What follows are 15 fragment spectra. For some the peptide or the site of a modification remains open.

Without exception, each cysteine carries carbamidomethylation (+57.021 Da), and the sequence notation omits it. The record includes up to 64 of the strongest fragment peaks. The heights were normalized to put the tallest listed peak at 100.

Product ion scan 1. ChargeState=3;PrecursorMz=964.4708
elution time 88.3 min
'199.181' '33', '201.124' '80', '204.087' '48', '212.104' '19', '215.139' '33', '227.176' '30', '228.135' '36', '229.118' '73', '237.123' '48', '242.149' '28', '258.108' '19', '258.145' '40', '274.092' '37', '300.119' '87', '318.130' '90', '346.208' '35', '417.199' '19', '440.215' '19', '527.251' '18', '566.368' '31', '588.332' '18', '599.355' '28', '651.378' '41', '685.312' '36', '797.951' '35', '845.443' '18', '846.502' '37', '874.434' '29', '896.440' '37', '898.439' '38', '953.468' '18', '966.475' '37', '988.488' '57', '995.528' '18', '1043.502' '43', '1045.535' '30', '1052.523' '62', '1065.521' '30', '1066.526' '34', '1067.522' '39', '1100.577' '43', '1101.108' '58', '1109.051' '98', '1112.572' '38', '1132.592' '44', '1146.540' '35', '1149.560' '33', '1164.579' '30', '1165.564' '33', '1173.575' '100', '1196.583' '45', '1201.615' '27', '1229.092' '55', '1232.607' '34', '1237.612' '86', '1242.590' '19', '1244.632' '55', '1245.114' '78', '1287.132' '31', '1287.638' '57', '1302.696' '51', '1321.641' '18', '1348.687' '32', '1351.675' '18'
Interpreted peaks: {"y3 +AQK": 346.208, "y5 +LE": 588.332, "y7 +QE": 845.443, "y9 +SL": 1045.535, "y10 +S": 1132.592, "y17++": 988.488, "y18++ +Q": 1052.523, "y19++ +L": 1109.051, "y20++ +E": 1173.575, "y21++ +Q": 1237.612, "y22++ +V": 1287.132, "y23++ +E": 1351.675, "b3 +TSE": 318.130, "b4 +V": 417.199, "y2-NH3": 258.145, "y18-H2O++": 1043.502, "y20-H2O++": 1164.579, "y21-NH3++": 1229.092, "b3-H2O": 300.119, "b5-H2O": 527.251, "y22++ iso1": 1287.638}
Best match: TSEVQELQNDLDRETSSLQELEAQK picked at isotope +1
ID confidence: good
Modifications: none
Calculated monoisotopic mass: 2889.3840 Da
Share of listed intensity explained: 40%

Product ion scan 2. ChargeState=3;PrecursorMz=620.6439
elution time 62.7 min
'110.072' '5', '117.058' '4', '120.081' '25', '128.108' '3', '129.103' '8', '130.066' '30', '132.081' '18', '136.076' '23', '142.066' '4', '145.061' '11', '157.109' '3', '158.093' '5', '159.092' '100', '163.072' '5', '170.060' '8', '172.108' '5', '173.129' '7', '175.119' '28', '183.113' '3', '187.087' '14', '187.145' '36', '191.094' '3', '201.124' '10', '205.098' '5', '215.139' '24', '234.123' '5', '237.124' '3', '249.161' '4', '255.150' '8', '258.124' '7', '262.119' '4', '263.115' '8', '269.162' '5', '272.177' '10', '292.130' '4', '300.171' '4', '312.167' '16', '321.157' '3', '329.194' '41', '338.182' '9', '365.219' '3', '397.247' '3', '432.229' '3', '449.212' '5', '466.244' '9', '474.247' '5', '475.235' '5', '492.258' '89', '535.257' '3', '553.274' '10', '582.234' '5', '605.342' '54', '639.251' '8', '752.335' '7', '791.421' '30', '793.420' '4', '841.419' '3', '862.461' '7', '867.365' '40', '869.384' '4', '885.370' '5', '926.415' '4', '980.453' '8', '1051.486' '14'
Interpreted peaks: {"y1 +R": 175.119, "y3 +PG": 329.194, "y4 +Y": 492.258, "y5 +L": 605.342, "y6 +W": 791.421, "y7 +A": 862.461, "b8": 885.370, "b10++ +LA": 535.257, "y1-H2O": 157.109, "y1-NH3": 158.093, "y3-NH3": 312.167, "y4-H2O": 474.247, "y4-NH3": 475.235, "b2-H2O": 263.115, "b5-H2O": 582.234, "b6-H2O": 639.251, "b7-H2O": 752.335, "b8-H2O": 867.365, "b9-H2O": 980.453, "b10-H2O": 1051.486, "int GF": 205.098, "int AW": 258.124, "int WL-CO": 272.177, "int WL": 300.171, "imm H": 110.072, "imm F": 120.081, "imm Y": 136.076, "imm W": 159.092}
Best match: [Acetyl]-THGFDGLDLAWLYPGR
ID confidence: good
Modifications: acetylation on the N-terminus
Calculated monoisotopic mass: 1858.9002 Da
Share of listed intensity explained: 66%

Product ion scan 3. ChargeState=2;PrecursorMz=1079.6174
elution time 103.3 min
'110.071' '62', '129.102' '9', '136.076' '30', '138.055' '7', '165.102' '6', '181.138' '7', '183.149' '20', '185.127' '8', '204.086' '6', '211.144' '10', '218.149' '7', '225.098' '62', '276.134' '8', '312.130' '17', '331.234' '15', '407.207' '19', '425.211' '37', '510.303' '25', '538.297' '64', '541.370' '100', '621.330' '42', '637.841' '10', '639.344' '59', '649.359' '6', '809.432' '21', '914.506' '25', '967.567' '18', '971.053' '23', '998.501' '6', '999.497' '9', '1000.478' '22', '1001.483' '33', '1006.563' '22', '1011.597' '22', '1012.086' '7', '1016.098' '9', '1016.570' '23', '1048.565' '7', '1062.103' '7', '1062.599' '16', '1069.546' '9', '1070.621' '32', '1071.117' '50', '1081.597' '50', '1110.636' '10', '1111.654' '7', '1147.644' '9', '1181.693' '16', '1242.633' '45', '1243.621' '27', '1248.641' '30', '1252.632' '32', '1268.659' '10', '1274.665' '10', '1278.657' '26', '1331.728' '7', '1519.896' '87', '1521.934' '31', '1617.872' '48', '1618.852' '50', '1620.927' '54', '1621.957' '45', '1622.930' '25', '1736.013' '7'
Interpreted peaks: {"y2 +AK": 218.149, "y3 +I": 331.234, "y5 +PI": 541.370, "y9": 1011.597, "y11 +AV": 1181.693, "y14 +PLQ": 1519.896, "y15 +T": 1620.927, "y18++ +SLI": 967.567, "b2 +HS": 225.098, "b3 +S": 312.130, "b4 +L": 425.211, "b5 +I": 538.297, "b6 +T": 639.344, "b10": 1048.565, "b11 +V": 1147.644, "b15": 1617.872, "b15++": 809.432, "b17++ +PI": 914.506, "b18++ +I": 971.053, "b19++ +A": 1006.563, "y1-H2O": 129.102, "b4-H2O": 407.207, "b6-H2O": 621.330, "a5": 510.303, "p-H2O++": 1070.621, "p-NH3++": 1071.117, "int PL-CO": 183.149, "int IA": 185.127, "int PL": 211.144, "imm H": 110.071}
Best match: HSSLITPLQAVAQRDPIIAK
ID confidence: firm
Modifications: none
Calculated monoisotopic mass: 2157.2270 Da
Share of listed intensity explained: 61%

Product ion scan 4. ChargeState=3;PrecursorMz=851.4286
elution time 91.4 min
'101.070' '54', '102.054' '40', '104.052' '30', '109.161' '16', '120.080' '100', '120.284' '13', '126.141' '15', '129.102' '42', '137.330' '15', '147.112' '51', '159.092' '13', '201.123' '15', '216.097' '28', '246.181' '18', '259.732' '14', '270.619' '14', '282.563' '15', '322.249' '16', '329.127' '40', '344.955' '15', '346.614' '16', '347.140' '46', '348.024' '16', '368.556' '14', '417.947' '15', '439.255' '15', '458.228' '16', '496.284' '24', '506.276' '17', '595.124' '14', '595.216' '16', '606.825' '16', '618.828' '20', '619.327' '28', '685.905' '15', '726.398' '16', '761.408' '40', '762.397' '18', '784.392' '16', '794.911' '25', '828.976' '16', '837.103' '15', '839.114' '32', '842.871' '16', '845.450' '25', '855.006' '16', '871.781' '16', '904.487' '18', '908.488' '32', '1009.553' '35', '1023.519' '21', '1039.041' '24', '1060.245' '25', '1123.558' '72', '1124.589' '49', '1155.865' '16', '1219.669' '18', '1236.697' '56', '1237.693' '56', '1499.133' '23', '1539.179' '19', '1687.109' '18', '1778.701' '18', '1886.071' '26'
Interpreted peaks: {"y1 +K": 147.112, "y2 +V": 246.181, "y4 +YS": 496.284, "y6 +HQ": 761.408, "y9 +NTF": 1123.558, "y10++ +I": 618.828, "b3 +MSQ": 347.140, "y1-H2O": 129.102, "b3-H2O": 329.127, "int SQLE": 458.228, "imm Q": 101.070, "imm E": 102.054, "imm M": 104.052, "imm F": 120.080, "y10++ iso1": 619.327}
Best match: MSQLERN[Deamidated]IETIINTFHQYSVK
ID confidence: fair
Close rivals: MSQLERNIETIINTFHQYSVK picked at isotope +1 - speculative
The 1 Da shift has two readings: isotope or deamidation.

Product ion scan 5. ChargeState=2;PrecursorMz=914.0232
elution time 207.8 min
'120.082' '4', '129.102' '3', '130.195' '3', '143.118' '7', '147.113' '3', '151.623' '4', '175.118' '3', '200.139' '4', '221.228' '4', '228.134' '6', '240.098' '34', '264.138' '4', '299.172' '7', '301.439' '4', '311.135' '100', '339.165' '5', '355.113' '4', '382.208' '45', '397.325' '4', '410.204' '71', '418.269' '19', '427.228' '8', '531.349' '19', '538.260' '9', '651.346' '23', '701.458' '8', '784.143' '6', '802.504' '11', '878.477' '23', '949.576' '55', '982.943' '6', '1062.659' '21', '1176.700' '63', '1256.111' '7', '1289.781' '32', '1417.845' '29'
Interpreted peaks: {"y1 +K": 147.113, "y4 +SAL": 418.269, "y5 +L": 531.349, "y7 +AV": 701.458, "y8 +T": 802.504, "y9 +F": 949.576, "y10 +I": 1062.659, "y11 +N": 1176.700, "y12 +L": 1289.781, "y13 +Q": 1417.845, "b2 +[Gln->pyro-Glu]-QQ": 240.098, "b3 +A": 311.135, "b4 +V": 410.204, "b5 +Q": 538.260, "b6 +L": 651.346, "b8 +NI": 878.477, "y1-H2O": 129.102, "a4": 382.208, "int VQ-CO": 200.139, "int VQ": 228.134, "int QAV": 299.172, "int QAVQ": 427.228, "imm F": 120.082}
Best match: [Gln->pyro-Glu]-QQAVQLNIFTAVLSALK
ID confidence: firm
Modifications: cyclisation to pyroglutamate on the N-terminus
Calculated monoisotopic mass: 1826.0302 Da
Share of listed intensity explained: 91%

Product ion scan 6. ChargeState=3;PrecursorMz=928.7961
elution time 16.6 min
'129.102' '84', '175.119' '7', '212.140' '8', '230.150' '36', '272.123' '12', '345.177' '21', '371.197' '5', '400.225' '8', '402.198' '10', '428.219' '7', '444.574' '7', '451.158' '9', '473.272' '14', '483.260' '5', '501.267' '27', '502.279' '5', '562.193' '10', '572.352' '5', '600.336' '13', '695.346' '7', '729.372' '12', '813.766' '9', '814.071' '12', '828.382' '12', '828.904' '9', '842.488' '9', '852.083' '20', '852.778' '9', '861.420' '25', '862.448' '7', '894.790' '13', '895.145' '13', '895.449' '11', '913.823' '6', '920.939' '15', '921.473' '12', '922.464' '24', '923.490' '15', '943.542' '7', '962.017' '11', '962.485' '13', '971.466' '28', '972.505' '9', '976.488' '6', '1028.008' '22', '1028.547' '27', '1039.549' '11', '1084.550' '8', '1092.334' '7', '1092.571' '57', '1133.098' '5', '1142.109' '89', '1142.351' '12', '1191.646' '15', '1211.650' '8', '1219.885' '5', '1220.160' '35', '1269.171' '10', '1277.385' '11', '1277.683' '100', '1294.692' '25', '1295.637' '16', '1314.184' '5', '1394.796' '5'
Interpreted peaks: {"y1 +R": 175.119, "y7": 861.420, "y13++": 828.382, "y15++ +GK": 920.939, "y16++ +T": 971.466, "y17++ +I": 1028.008, "y22+++": 852.083, "b2 +TK": 230.150, "b3 +D": 345.177, "b4 +G": 402.198, "b5 +V": 501.267, "b6 +V": 600.336, "b7 +E": 729.372, "b2-H2O": 212.140, "b5-H2O": 483.260, "a5": 473.272, "p-H2O+++": 922.464, "int DGV": 272.123}
Best match: TKDGVVEITGKHEERQDEHGYISR picked at isotope +1
ID confidence: good
Modifications: none
Calculated monoisotopic mass: 2782.3634 Da
Share of listed intensity explained: 29%

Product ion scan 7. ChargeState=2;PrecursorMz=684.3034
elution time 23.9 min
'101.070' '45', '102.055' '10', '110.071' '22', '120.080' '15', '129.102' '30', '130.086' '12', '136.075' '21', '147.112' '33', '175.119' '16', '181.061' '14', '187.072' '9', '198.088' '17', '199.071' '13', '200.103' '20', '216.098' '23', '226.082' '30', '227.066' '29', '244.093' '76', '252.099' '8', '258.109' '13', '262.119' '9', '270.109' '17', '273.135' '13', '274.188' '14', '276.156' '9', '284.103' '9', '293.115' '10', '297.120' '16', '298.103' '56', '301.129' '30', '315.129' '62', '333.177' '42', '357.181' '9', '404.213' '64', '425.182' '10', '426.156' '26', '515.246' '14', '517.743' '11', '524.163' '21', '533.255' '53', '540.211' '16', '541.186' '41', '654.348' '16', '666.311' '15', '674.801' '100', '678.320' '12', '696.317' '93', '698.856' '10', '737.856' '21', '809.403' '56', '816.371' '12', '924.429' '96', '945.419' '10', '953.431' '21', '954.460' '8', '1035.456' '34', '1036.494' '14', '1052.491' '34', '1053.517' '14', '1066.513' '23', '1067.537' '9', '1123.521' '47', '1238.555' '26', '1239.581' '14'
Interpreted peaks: {"y1 +K": 147.112, "y2 +E": 276.156, "y3 +G": 333.177, "y4 +A": 404.213, "y5 +E": 533.255, "y6 +Y": 696.317, "y7 +L": 809.403, "y8 +D": 924.429, "y9 +Q": 1052.491, "y10 +A": 1123.521, "y11 +D": 1238.555, "b2 +QD": 244.093, "b3 +A": 315.129, "y1-H2O": 129.102, "y1-NH3": 130.086, "y5-H2O": 515.246, "y9-NH3": 1035.456, "y9-H2O++": 517.743, "b2-H2O": 226.082, "b2-NH3": 227.066, "b3-H2O": 297.120, "b3-NH3": 298.103, "b4-H2O": 425.182, "b4-NH3": 426.156, "b5-NH3": 541.186, "a1": 101.070, "a2": 216.098, "p-H2O++": 674.801, "int DA": 187.072, "int AQ": 200.103, "int EAG": 258.109, "int YE": 293.115, "imm E": 102.055, "imm Y": 136.075}
Best match: QDAQDLYEAGEK picked at isotope +1
ID confidence: good
Modifications: none
Calculated monoisotopic mass: 1365.6048 Da
Share of listed intensity explained: 74%

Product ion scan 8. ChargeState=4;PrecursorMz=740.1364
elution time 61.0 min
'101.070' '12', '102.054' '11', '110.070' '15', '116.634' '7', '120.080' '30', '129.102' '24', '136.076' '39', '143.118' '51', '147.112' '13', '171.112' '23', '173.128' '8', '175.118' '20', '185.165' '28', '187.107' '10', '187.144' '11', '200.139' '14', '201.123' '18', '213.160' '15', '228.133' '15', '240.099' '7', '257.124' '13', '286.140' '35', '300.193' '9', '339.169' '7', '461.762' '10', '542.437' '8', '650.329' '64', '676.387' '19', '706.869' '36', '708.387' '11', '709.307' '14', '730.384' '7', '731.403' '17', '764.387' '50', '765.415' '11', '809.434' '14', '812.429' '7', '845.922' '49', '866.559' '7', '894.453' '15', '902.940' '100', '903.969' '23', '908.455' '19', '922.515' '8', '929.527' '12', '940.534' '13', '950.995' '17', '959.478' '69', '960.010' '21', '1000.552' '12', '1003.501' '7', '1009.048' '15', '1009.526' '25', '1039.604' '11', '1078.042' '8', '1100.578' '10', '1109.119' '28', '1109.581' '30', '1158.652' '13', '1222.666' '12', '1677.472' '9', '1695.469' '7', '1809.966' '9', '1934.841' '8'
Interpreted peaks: {"y1 +R": 175.118, "y10++": 650.329, "y11++ +L": 706.869, "y12++ +D": 764.387, "y13++ +Y": 845.922, "y14++ +N": 902.940, "y15++ +I": 959.478, "b2 +GI": 171.112, "b3 +D": 286.140, "a2": 143.118, "int SL-CO": 173.128, "int LV-CO": 185.165, "int VS": 187.107, "int VQ-CO": 200.139, "int SL": 201.123, "int LV": 213.160, "int VQ": 228.133, "int QQ": 257.124, "int VSL": 300.193, "imm Q": 101.070, "imm E": 102.054, "imm H": 110.070, "imm Y": 136.076}
Best match: GIDVQQVSLVINYDLPTNRENYIHR picked at isotope +1
ID confidence: fair
Close rivals: GIDVQQ[Deamidated]VSLVINYDLPTNRENYIHR - speculative; GIDVQ[Deamidated]QVSLVINYDLPTNRENYIHR - speculative

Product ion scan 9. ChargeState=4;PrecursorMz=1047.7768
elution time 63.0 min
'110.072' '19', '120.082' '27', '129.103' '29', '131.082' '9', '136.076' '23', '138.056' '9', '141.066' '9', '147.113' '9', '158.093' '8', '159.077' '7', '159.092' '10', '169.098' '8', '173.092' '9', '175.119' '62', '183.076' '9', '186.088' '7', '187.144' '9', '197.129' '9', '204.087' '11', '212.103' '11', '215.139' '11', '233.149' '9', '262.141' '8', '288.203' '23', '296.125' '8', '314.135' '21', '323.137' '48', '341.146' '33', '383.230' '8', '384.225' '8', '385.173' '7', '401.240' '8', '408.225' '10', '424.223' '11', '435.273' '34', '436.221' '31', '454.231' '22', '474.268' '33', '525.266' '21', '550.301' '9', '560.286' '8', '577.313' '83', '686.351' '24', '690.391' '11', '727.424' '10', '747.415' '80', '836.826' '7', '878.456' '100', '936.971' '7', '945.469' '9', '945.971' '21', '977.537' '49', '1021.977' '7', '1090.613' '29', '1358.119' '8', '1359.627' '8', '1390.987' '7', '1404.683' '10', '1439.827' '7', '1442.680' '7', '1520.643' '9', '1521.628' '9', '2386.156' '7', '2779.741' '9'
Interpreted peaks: {"y1 +R": 175.119, "y5": 577.313, "y6 +I": 690.391, "y7 +G": 747.415, "y8 +M": 878.456, "y9 +V": 977.537, "y10 +L": 1090.613, "b2 +GQ": 186.088, "b14": 1520.643, "b25++": 1358.119, "y5-NH3": 560.286, "a2": 158.093, "int AS-CO": 131.082, "int AS-H2O": 141.066, "int AS": 159.077, "int AP": 169.098, "int PASK": 384.225, "imm F": 120.082, "imm Y": 136.076}
Best match: GQEDASPDRFSNTDYAVGYMLRLGAPASKLVMGIPTFGR
ID confidence: good
Modifications: none
Calculated monoisotopic mass: 4187.0568 Da
Share of listed intensity explained: 46%

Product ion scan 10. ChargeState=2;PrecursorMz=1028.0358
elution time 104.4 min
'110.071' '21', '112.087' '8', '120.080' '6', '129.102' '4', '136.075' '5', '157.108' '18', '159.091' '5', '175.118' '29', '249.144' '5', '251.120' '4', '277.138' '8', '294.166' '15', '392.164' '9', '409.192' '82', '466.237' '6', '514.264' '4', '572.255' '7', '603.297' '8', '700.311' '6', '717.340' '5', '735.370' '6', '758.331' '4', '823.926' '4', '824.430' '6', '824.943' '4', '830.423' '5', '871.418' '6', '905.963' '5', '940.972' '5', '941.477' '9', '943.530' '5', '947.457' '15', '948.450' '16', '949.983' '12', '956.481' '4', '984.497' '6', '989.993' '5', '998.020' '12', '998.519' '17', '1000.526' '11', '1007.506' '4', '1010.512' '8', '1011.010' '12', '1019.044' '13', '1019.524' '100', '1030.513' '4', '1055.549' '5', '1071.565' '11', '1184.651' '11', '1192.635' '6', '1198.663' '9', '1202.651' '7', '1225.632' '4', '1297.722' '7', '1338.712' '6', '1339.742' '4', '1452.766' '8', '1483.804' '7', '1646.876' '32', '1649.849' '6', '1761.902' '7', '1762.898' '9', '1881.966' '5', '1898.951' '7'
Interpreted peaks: {"y1 +R": 175.118, "y4 +GYA": 466.237, "y5 +H": 603.297, "y6 +N": 717.340, "y7 +I": 830.423, "y9 +GI": 1000.526, "y10 +A": 1071.565, "y11 +L": 1184.651, "y12 +L": 1297.722, "y13 +W": 1483.804, "y15 +DY": 1761.902, "y16 +H": 1898.951, "y16++": 949.983, "b2 +RH": 294.166, "b3 +D": 409.192, "b4 +Y": 572.255, "b5 +W": 758.331, "b6 +L": 871.418, "b7 +L": 984.497, "b8 +A": 1055.549, "b10 +GI": 1225.632, "b11 +I": 1338.712, "b12 +N": 1452.766, "b14++ +HG": 823.926, "b16++ +YA": 940.972, "y1-H2O": 157.108, "y6-NH3": 700.311, "y16-NH3++": 941.477, "b2-NH3": 277.138, "b3-NH3": 392.164, "p-NH3++": 1019.524, "imm H": 110.071, "imm R-NH3": 112.087, "imm Y": 136.075, "imm W": 159.091, "b14++ iso1": 824.430, "y15 iso1": 1762.898}
Best match: RHDYWLLAGIINHGYAR
ID confidence: firm
Modifications: none
Calculated monoisotopic mass: 2054.0599 Da
Share of listed intensity explained: 68%

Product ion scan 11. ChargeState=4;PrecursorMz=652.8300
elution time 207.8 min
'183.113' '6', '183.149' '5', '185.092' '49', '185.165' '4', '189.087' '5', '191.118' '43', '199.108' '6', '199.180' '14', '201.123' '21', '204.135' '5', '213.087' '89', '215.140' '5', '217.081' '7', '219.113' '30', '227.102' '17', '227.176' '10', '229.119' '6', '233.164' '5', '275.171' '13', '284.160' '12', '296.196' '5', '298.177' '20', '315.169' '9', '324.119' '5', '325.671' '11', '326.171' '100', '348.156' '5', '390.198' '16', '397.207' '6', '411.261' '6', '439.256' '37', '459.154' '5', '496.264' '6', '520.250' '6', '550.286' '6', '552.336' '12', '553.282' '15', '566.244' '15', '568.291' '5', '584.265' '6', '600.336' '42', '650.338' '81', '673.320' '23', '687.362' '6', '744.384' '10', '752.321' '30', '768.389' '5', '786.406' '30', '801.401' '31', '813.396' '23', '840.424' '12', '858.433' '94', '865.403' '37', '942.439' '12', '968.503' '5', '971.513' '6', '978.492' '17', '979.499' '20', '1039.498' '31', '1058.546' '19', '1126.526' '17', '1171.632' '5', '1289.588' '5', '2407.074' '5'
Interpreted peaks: {"y4": 496.264, "y5 +G": 553.282, "y6 +P": 650.338, "y6++": 325.671, "y7 +Y": 813.396, "y8 +E": 942.439, "y9 +P": 1039.498, "y9++": 520.250, "y10 +S": 1126.526, "y11 +Y": 1289.588, "b2 +ST": 189.087, "b3-H2O": 284.160}
Best match: STLIN[Deamidated]SLFLTDLYSPEYPGPSHR
ID confidence: fair
Close rivals: STLINSLFLTDLYSPEYPGPSHR picked at isotope +1 - speculative
The 1 Da shift has two readings: isotope or deamidation.

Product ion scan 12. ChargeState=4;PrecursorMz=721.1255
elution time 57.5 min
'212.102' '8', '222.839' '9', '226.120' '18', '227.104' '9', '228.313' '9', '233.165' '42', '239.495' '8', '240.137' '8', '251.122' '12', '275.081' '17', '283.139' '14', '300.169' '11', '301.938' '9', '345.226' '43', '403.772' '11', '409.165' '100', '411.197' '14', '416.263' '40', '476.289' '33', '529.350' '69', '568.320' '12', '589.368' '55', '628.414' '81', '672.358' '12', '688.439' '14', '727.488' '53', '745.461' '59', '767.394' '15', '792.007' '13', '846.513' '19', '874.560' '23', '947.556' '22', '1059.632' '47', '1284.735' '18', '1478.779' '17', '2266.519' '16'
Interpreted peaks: {"y3 +GLR": 345.226, "y4 +A": 416.263, "y5 +L": 529.350, "y6 +V": 628.414, "y7 +V": 727.488, "y8 +F": 874.560, "y10 +GQ": 1059.632, "y12 +PQ": 1284.735, "a2": 251.122, "int PQ": 226.120, "int PQG": 283.139}
Best match: MFDKQQANTIFWSPQGQFVVLAGLR
ID confidence: good
Modifications: none
Calculated monoisotopic mass: 2880.4745 Da
Share of listed intensity explained: 44%

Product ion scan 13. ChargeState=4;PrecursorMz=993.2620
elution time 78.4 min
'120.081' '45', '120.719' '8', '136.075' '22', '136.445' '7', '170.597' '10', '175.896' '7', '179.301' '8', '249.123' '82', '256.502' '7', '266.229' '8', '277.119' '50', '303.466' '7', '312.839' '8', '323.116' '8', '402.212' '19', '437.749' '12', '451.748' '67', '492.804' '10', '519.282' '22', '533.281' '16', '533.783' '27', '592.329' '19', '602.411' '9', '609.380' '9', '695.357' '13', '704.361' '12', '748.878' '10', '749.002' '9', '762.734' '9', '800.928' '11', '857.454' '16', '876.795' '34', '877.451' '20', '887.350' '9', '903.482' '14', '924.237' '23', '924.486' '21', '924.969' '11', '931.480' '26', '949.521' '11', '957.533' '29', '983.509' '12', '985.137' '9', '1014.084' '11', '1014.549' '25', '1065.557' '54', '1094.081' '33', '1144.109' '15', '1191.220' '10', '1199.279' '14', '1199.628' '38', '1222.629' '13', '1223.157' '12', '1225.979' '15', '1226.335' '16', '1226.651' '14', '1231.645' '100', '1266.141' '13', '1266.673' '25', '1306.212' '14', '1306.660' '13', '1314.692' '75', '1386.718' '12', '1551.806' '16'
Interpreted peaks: {"y8++": 492.804, "y13++": 800.928, "y14++ +L": 857.454, "y16++ +SI": 957.533, "y18++ +CL": 1094.081, "y19+++ +V": 762.734, "y21++ +GT": 1222.629, "y22++ +S": 1266.141, "y23++ +P": 1314.692, "y23+++": 876.795, "y31+++": 1199.279, "y32+++ +P": 1231.645, "b2 +FE": 277.119, "a2": 249.123, "int PPLFH": 592.329, "imm F": 120.081, "imm Y": 136.075}
Best match: FEPPLFHPNVYPSGTVCLSILEEDKDWRPAITIK picked at isotope +1
ID confidence: fair
Close rivals: FEPPLFHPN[Deamidated]VYPSGTVCLSILEEDKDWRPAITIK - speculative
The 1 Da shift has two readings: isotope or deamidation.

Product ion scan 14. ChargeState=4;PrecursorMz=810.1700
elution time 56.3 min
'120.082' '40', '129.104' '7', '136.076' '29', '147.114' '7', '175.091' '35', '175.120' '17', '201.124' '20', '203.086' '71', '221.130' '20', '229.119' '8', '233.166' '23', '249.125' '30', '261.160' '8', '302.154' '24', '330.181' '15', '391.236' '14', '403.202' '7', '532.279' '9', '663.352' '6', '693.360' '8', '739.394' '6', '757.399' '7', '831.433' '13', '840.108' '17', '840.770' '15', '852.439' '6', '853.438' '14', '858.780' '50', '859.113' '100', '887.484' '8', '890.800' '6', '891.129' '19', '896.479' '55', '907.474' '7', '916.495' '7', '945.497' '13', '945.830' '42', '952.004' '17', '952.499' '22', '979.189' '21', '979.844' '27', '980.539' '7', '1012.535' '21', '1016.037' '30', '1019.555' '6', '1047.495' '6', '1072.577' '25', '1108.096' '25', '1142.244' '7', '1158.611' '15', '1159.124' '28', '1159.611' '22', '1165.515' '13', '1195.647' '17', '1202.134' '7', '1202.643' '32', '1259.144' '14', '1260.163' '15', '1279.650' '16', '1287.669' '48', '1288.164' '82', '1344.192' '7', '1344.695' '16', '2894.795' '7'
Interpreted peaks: {"y1 +R": 175.120, "y11++": 693.360, "y12++ +K": 757.399, "y14++ +LF": 887.484, "y15++ +E": 952.004, "y16++ +Q": 1016.037, "y17++ +I": 1072.577, "y18++ +A": 1108.096, "y19++ +T": 1158.611, "y20++ +S": 1202.134, "y21+++ +N[Deamidated]": 840.108, "y22++ +G": 1288.164, "y22+++": 859.113, "y23++ +I": 1344.695, "y24+++ +F": 945.830, "y26+++ +VT": 1012.535, "b2 +MA": 203.086, "b3 +V": 302.154, "b4 +T": 403.202, "b6 +FI": 663.352, "y22-NH3++": 1279.650, "a2": 175.091, "int VT": 201.124, "int TF-CO": 221.130, "int FI-CO": 233.166, "int TF": 249.125, "int FI": 261.160, "imm F": 120.082, "y15++ iso1": 952.499}
Best match: MAVTFIGN[Deamidated]STAIQELFKRISEQFTAMFR
ID confidence: tentative
Close rivals: MAVTFIGNSTAIQELFKRISEQFTAMFR picked at isotope +1 - speculative
The 1 Da shift has two readings: isotope or deamidation.

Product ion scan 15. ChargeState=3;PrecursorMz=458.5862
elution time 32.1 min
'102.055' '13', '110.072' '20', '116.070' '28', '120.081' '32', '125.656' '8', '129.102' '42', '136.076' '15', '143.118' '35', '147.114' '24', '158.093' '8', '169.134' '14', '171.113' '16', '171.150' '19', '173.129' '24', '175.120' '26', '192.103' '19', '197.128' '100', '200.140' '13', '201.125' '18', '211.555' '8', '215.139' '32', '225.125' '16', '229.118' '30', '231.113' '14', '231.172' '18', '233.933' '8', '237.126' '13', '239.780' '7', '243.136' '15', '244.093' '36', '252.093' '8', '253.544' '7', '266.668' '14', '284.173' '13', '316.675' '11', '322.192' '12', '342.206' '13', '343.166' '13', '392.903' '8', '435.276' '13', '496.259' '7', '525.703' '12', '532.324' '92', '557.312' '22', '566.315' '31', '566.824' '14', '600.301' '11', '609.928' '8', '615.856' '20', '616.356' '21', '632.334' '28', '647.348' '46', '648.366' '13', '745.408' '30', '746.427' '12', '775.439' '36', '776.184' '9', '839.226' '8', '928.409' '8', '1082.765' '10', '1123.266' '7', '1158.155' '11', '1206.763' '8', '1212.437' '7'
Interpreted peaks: {"y1 +R": 175.120, "y2 +F": 322.192, "y3 +L": 435.276, "y4 +P": 532.324, "y4++": 266.668, "y5 +D": 647.348, "y6 +K": 775.439, "y9++ +ENI": 566.315, "y10++ +V": 615.856, "b2 +[Acetyl]-TV": 243.136, "y1-NH3": 158.093, "y9-H2O++": 557.312, "b2-H2O": 225.125, "a1": 116.070, "a2": 215.139, "int VEN": 343.166, "imm E": 102.055, "imm F": 120.081, "y10++ iso1": 616.356}
Best match: [Acetyl]-TVENIKDPLFR
ID confidence: firm
Modifications: acetylation on the N-terminus
Calculated monoisotopic mass: 1372.7351 Da
Share of listed intensity explained: 39%

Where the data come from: Biological source: Homo sapiens. Enzymatic digestion was performed using trypsin. Fragmented by HCD.